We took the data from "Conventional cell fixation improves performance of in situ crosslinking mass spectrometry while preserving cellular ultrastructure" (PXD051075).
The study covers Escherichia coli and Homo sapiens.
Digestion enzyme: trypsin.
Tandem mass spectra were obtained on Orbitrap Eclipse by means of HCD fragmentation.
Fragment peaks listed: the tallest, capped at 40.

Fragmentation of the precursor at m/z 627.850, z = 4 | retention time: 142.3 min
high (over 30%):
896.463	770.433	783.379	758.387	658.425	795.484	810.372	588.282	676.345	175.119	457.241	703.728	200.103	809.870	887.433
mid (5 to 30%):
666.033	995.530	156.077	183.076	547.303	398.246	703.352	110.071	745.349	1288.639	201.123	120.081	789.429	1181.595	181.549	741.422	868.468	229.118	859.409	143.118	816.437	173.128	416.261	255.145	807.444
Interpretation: AQSLLSTDREASIDILHSIVK(+56.03)R (0.35)
Measured neutral mass: 2507.371 Da
Explained peaks: 175.119 [y1 +R] | 658.425 [y5] | 795.484 [y6 +H] | 398.246 [y6^2] | 666.033 [y17^3] | 703.728 [y18^3 +L] | 741.422 [y19^3 +L] | 770.433 [y20^3 +S] | 200.103 [b2 +AQ] | 183.076 [b2-NH3] | 110.071 [imm H]